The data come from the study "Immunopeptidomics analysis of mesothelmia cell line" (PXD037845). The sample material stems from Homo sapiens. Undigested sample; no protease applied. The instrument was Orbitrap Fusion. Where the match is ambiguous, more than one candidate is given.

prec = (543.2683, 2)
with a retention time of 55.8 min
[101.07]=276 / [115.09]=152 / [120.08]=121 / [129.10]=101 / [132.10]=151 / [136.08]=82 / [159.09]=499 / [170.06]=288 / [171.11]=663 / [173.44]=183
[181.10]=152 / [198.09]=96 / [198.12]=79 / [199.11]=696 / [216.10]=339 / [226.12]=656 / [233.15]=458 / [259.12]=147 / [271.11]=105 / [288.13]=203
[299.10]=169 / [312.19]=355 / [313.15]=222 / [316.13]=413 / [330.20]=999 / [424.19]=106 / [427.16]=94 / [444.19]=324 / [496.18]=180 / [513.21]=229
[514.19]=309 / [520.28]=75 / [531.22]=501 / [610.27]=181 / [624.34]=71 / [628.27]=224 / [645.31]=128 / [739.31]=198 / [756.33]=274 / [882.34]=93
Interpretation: WEQSPQPTI, confident
Formula: C49H72N12O16; Calculated mass: 1084.5189 Da; Precursor mass error: +2.9 ppm; Matched intensity: 78%; Bond coverage: 7 of 8; From protein: HLA class I histocompatibility antigen, alpha chain F (HLA-F, P30511); Species: Homo sapiens; Precursor neutral mass: 1084.522 Da; Residues the ladder does not order: W1-E2
Identified fragments: imm Q 101.07, y1 132.10, imm W 159.09, int(PT-CO) 171.11, int(PT-H2O) 181.10, int(PQ-CO) 198.12, int(PT) 199.11, int(PQ) 226.12, y2 233.15, a2 288.13, y3-H2O 312.19, int(QSP) 313.15, b2 316.13, y3 330.20, b3-NH3 427.16, b3 444.19, b4-H2O 513.21, b4-NH3 514.19, b4 531.22, b5-H2O 610.27, y6-H2O 624.34, b5 628.27, b6-NH3 739.31, b6 756.33